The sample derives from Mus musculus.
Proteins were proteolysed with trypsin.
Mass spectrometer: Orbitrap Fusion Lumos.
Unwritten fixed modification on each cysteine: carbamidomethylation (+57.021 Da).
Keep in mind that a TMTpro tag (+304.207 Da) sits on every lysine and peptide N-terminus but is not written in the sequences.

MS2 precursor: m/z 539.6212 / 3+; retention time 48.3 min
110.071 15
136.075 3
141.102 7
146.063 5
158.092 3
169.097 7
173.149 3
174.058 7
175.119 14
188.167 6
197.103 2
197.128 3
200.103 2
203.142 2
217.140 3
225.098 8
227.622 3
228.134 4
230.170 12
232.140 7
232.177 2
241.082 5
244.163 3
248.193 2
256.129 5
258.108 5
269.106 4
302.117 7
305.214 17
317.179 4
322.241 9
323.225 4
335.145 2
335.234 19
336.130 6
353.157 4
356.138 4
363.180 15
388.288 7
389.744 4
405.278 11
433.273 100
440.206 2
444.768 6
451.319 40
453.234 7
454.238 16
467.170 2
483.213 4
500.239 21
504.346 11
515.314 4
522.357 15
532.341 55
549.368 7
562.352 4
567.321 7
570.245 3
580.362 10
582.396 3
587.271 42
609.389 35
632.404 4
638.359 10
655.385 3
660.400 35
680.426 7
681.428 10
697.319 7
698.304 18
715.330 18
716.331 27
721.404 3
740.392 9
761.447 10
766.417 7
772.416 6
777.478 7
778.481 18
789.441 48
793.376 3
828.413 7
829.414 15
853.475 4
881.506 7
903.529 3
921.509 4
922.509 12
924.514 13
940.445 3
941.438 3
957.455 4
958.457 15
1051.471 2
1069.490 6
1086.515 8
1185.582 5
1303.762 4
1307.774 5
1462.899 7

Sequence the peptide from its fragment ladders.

The precursor has m/z 539.6212 and charge 3+, which gives a neutral mass of 1615.842 Da.

Series: y; read from: C-terminus; start: water plus a proton (19.018):
y1 175.119: +156.101 = R
y2 232.140: +57.021 = G
y3 363.180: +131.040 = M
y4 500.239: +137.059 = H
y5 587.271: +87.032 = S
y6 715.330: +128.059 = Q
y7 828.413: +113.083 = L/I
y8 957.455: +129.042 = E
Last y -> MH+ (whole peptide): 659.39 = an unread stretch

b series | from N-terminus | start H+ (1.007):
b1 433.273: +432.266 = Q with the terminal +304.21
b2 532.341: +99.068 = V
b3 660.400: +128.059 = Q
b4 789.441: +129.041 = E

The peptide comes out as QVQEIQSHMGR, calculated mass 1615.843 Da. The mass differences alone cannot distinguish L from I.

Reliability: 99%
Identified fragments:
110.071: Imm-H
158.092: y1-NH3
175.119: y1
197.103: int SH-CO
225.098: int SH
228.134: int VQ
232.140: y2
258.108: int QE
269.106: int HM
305.214: tag ion
335.145: int QSH-H2O
353.157: int QSH
356.138: int SHM
363.180: y3
405.278: a1
433.273: b1
483.213: y4-NH3
500.239: y4
504.346: a2
515.314: b2-NH3
532.341: b2
570.245: y5-NH3
587.271: y5
632.404: a3
660.400: b3
697.319: y6-H2O
698.304: y6-NH3
715.330: y6
761.447: a4
772.416: b4-NH3
789.441: b4
828.413: y7
957.455: y8